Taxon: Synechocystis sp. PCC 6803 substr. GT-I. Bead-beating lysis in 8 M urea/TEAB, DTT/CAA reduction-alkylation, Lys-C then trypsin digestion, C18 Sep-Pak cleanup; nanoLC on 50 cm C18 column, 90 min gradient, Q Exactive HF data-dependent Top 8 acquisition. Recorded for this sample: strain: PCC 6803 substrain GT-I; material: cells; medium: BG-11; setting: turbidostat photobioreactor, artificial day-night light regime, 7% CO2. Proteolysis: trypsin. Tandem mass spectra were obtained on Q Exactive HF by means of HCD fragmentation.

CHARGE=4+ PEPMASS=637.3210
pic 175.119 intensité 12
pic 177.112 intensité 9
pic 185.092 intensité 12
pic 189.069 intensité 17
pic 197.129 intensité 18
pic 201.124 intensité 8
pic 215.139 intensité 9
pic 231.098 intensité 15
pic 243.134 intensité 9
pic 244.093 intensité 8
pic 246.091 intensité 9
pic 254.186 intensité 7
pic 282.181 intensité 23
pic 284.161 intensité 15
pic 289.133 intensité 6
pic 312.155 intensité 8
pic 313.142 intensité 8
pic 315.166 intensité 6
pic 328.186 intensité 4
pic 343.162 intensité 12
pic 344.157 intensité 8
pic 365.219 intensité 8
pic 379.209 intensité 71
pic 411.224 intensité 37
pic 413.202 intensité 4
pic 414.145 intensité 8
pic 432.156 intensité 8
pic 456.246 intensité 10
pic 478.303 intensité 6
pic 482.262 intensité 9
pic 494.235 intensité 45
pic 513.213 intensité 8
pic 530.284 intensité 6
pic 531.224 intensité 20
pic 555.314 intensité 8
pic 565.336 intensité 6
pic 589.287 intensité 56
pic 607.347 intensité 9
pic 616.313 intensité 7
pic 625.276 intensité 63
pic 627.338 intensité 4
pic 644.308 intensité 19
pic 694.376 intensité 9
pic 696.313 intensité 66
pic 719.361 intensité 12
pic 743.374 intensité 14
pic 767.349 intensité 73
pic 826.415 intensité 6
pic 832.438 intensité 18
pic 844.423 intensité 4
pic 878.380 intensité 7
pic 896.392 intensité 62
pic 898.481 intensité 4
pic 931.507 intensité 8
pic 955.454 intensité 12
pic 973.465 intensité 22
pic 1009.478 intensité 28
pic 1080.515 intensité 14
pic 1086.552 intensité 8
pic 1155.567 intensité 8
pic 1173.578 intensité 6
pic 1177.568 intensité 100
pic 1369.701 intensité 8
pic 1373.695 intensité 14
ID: GMGADVIVTEISPVPAIEAAMDGFR
Match probability: 99%
Close rivals: none found
Modifications: none
Elemental formula: C111H180N28O36S2
Theoretical neutral mass: 2545.2556 Da
Precursor error: -0.3 ppm
Explained intensity: 88%
Backbone bonds with an ion: 20 of 24
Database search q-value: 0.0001
Fragment annotation:
pic 175.119 intensité 12 <y1>
pic 177.112 intensité 9 <none>
pic 185.092 intensité 12 <internal-SP>
pic 189.069 intensité 17 <b2>
pic 197.129 intensité 18 <internal-PV>
pic 201.124 intensité 8 <internal-VT>
pic 215.139 intensité 9 <internal-EI-CO>
pic 231.098 intensité 15 <internal-TE>
pic 243.134 intensité 9 <internal-EI>
pic 244.093 intensité 8 <internal-GAD>
pic 246.091 intensité 9 <b3>
pic 254.186 intensité 7 <none>
pic 282.181 intensité 23 <internal-PAI>
pic 284.161 intensité 15 <internal-SPV>
pic 289.133 intensité 6 <none>
pic 312.155 intensité 8 <none>
pic 313.142 intensité 8 <y5^2>
pic 315.166 intensité 6 <none>
pic 328.186 intensité 4 <internal-DVI>
pic 343.162 intensité 12 <internal-GADV>
pic 344.157 intensité 8 <none>
pic 365.219 intensité 8 <internal-PVPA>
pic 379.209 intensité 71 <y3>
pic 411.224 intensité 37 <internal-PAIE>
pic 413.202 intensité 4 <none>
pic 414.145 intensité 8 <b5-H2O>
pic 432.156 intensité 8 <b5>
pic 456.246 intensité 10 <none>
pic 478.303 intensité 6 <internal-PVPAI>
pic 482.262 intensité 9 <internal-PAIEA>
pic 494.235 intensité 45 <y4>
pic 513.213 intensité 8 <b6-H2O>
pic 530.284 intensité 6 <none>
pic 531.224 intensité 20 <b6>
pic 555.314 intensité 8 <none>
pic 565.336 intensité 6 <none>
pic 589.287 intensité 56 <y11^2>
pic 607.347 intensité 9 <internal-PVPAIE>
pic 616.313 intensité 7 <a7>
pic 625.276 intensité 63 <y5>
pic 627.338 intensité 4 <none>
pic 644.308 intensité 19 <b7>
pic 694.376 intensité 9 <none>
pic 696.313 intensité 66 <y6>
pic 719.361 intensité 12 <none>
pic 743.374 intensité 14 <b8>
pic 767.349 intensité 73 <y7>
pic 826.415 intensité 6 <b9-H2O>
pic 832.438 intensité 18 <none>
pic 844.423 intensité 4 <b9>
pic 878.380 intensité 7 <y8-H2O>
pic 896.392 intensité 62 <y8>
pic 898.481 intensité 4 <none>
pic 931.507 intensité 8 <none>
pic 955.454 intensité 12 <b10-H2O>
pic 973.465 intensité 22 <b10>
pic 1009.478 intensité 28 <y9>
pic 1080.515 intensité 14 <y10>
pic 1086.552 intensité 8 <b11>
pic 1155.567 intensité 8 <b12-H2O>
pic 1173.578 intensité 6 <b12>
pic 1177.568 intensité 100 <y11>
pic 1369.701 intensité 8 <b14>
pic 1373.695 intensité 14 <y13>